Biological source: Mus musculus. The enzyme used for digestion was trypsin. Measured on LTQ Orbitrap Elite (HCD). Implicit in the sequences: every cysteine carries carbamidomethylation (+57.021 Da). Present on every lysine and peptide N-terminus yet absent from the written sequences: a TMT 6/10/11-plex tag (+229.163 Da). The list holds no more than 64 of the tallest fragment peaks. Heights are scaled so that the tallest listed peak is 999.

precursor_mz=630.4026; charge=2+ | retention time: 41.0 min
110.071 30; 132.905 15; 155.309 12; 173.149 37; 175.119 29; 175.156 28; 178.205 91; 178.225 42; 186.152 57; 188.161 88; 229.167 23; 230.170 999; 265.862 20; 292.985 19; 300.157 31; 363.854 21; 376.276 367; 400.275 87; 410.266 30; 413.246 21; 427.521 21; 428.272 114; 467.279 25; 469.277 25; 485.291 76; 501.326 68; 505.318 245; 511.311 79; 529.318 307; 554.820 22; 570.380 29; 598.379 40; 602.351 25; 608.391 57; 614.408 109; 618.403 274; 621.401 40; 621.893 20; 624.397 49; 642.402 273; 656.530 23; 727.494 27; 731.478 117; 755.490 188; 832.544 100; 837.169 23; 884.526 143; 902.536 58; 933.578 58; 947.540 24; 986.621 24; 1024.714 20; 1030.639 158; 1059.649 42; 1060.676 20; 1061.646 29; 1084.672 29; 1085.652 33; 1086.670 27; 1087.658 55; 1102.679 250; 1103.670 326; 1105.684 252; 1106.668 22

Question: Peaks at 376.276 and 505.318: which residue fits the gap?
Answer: The observed gap, 129.042, agrees with the residue mass of glutamate (E), 129.043.

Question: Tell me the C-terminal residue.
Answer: K (lysine).

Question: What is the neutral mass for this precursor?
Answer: Neutral mass: 1258.791 Da; formula: (m/z − 1.00728) × 2.

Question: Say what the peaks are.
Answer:
  230.170 tag ion
  376.276 y1
  400.275 a2
  410.266 b2-H2O
  428.272 b2
  501.326 a3
  505.318 y2
  511.311 b3-H2O
  529.318 b3
  614.408 a4
  618.403 y3
  621.401 precursor-H2O++
  621.893 precursor-NH3++
  624.397 b4-H2O
  642.402 b4
  727.494 a5
  731.478 y4
  755.490 b5
  832.544 y5
  884.526 b6
  933.578 y6

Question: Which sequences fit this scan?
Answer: PTTIIEK
Match probability: 99%

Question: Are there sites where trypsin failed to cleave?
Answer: No missed cleavages.